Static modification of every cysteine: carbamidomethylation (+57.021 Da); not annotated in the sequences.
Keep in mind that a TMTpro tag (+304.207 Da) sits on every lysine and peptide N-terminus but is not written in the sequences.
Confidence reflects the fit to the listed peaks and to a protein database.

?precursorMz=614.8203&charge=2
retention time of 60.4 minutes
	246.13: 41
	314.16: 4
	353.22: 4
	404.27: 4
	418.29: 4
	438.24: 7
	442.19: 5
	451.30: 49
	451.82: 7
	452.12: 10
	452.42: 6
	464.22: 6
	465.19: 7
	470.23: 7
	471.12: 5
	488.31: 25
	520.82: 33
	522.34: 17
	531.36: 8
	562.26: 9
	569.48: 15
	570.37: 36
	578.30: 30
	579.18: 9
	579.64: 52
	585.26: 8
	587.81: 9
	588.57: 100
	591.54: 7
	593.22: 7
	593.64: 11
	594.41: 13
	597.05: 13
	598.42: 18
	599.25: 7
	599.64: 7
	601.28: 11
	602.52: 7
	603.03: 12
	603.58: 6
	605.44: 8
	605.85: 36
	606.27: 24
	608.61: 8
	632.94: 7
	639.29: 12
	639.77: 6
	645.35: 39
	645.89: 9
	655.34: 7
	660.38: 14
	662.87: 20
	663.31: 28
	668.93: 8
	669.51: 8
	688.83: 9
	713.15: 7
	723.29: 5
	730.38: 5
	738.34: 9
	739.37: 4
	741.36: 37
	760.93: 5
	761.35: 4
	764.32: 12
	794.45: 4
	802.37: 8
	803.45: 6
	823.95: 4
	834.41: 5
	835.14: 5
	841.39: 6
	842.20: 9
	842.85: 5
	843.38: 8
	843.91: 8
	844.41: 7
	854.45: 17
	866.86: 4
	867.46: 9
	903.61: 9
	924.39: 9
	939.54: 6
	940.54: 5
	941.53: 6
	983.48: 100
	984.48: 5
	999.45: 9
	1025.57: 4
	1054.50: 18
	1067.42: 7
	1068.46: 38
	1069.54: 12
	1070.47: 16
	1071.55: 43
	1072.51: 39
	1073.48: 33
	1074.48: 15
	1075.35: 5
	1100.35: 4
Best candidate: CFEIEAR
Certainty: 95%
Modifications: only the fixed ones | Chemical formula: C47[13C]7H86N12[15N]2O16S | Theoretical neutral mass: 1227.6242 Da | Precursor mass error: +1.5 ppm | Share of listed intensity explained: 21%
Matched peaks: 246.13 y(2); 488.31 y(4); 764.32 y(6); 465.19 b(1); 741.36 b(3); 854.45 b(4); 983.48 b(5); 1054.50 b(6); 470.23 y(4)-H2O; 723.29 b(3)-H2O; 605.85 prec-H2O++; 984.48 b(5) 13C

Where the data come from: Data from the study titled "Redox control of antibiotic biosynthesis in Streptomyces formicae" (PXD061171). This one is from Streptomyces formicae. The sample: material: whole-cell biomass; medium: SFM agar; time: 5 days growth. The proteins had been digested by trypsin. Spectra were recorded on Orbitrap Eclipse using CID fragmentation. Fragments were measured at unit resolution, so match them within 0.5 m/z.